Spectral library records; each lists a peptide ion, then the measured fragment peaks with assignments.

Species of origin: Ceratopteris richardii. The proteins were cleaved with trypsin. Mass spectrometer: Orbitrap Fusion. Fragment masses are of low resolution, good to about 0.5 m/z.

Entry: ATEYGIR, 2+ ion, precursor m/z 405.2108
	145.1 <3%> (a_2)
	173.0 <9%> (b_2)
	175.1 <3%> (y_1)
	199.1 <3%>
	215.2 <5%>
	243.1 <4%>
	284.1 <10%> (b_3-H2O)
	298.6 <3%>
	302.2 <4%> (b_3)
	305.8 <41%>
	310.4 <3%>
	311.2 <3%>
	315.3 <3%>
	319.3 <8%> (y_5++)
	339.1 <4%>
	345.2 <10%> (y_3)
	346.2 <3%>
	349.1 <13%>
	359.6 <4%>
	369.7 <5%>
	372.9 <4%>
	374.4 <4%>
	383.4 <14%>
	384.4 <5%>
	386.6 <6%>
	387.6 <14%>
	393.1 <14%>
	396.1 <100%> (p-H2O++)
	396.8 <43%>
	397.6 <3%>
	398.7 <20%>
	428.5 <3%>
	452.2 <10%>
	453.5 <5%>
	455.2 <4%>
	461.2 <3%>
	465.1 <7%> (b_4)
	468.2 <3%>
	476.7 <5%>
	485.4 <29%>
	486.2 <17%>
	492.2 <6%>
	493.4 <3%>
	494.3 <5%>
	495.2 <3%>
	507.2 <3%>
	508.2 <25%> (y_4)
	509.2 <6%> (y_4 iso1)
	522.3 <5%> (b_5)
	523.3 <7%>
	538.3 <6%>
	540.5 <4%>
	541.1 <13%>
	541.8 <4%>
	550.0 <59%>
	550.8 <20%>
	555.2 <3%>
	558.4 <3%>
	596.3 <3%>
	610.3 <8%>
	611.3 <5%>
	622.2 <3%>
	637.3 <46%> (y_5)
	638.3 <19%> (y_5 iso1)
Probability: 99%

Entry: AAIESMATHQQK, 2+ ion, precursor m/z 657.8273
	244.1 <10%>
	272.2 <8%>
	368.3 <10%>
	385.2 <24%> (b_4)
	386.2 <17%>
	396.2 <13%>
	414.1 <11%>
	449.2 <9%>
	454.2 <15%> (b_5-H2O)
	456.2 <8%>
	465.6 <11%>
	471.1 <11%>
	472.2 <9%>
	488.0 <9%>
	500.7 <13%>
	505.1 <12%>
	521.3 <47%>
	527.3 <9%>
	529.4 <9%>
	530.4 <22%> (y_9++)
	540.3 <48%> (y_4)
	557.3 <17%>
	578.3 <10%>
	585.3 <10%> (b_6-H2O)
	586.6 <45%> (y_10++)
	587.3 <26%>
	602.3 <8%>
	613.6 <11%>
	621.7 <23%>
	623.0 <11%>
	627.2 <12%>
	639.4 <73%>
	640.3 <64%>
	641.3 <49%>
	642.4 <10%>
	645.8 <8%>
	647.0 <21%>
	648.1 <15%>
	649.0 <93%> (p-H2O++)
	649.8 <33%>
	651.0 <10%>
	712.3 <52%> (y_6)
	713.3 <22%> (y_6 iso1)
	738.3 <8%>
	743.6 <16%>
	757.4 <10%> (b_8-H2O)
	775.2 <15%>
	843.4 <46%> (y_7)
	844.3 <19%> (y_7 iso1)
	853.4 <15%>
	884.4 <14%> (a_9)
	894.5 <10%> (b_9-H2O)
	895.2 <10%>
	912.5 <29%> (b_9 or y_8-H2O)
	913.3 <22%>
	930.4 <100%> (y_8)
	931.5 <42%> (y_8 iso1)
	1000.3 <21%>
	1040.5 <37%> (b_10)
	1041.5 <16%>
	1059.5 <49%> (y_9)
	1060.5 <16%> (y_9 iso1)
	1168.6 <23%> (b_11)
	1169.5 <16%> (b_11 iso1)
Probability: 99%